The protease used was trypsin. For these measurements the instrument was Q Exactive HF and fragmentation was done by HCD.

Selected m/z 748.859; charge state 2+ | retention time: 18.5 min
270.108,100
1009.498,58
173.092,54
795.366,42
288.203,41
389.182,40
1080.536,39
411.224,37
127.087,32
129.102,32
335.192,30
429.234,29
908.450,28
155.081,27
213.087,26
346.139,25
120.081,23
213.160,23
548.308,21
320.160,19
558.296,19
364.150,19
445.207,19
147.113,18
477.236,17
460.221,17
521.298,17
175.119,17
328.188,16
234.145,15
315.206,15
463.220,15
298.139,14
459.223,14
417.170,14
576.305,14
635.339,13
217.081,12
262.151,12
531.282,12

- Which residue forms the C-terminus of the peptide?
  Lysine [K].

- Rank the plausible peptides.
  GPDFATIC(+57.02)NSVTSK (high, 99%)

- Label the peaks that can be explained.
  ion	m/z
b(3)	270.108
y(9)	1009.498
internal AT	173.092
y(7)	795.366
y(7)-H2O 2+	389.182
y(10)	1080.536
a(2)	127.087
y(1)-H2O	129.102
y(3)	335.192
y(8)	908.450
b(2)	155.081
internal PD	213.087
imm. F	120.081
internal FAT	320.160
y(1)	147.113
y(5)	521.298
y(2)	234.145
y(6)	635.339

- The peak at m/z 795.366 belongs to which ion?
  m/z 795.366 is assigned as y(7), that is, the last 7 residues (CNSVTSK), charge 1+.

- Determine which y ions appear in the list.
  y1, y2, y3, y5, y6, y7, y8, y9 and y10.

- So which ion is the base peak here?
  m/z 270.108 is b(3): the first 3 residues (GPD), charge 1+.

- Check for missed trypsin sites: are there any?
  No.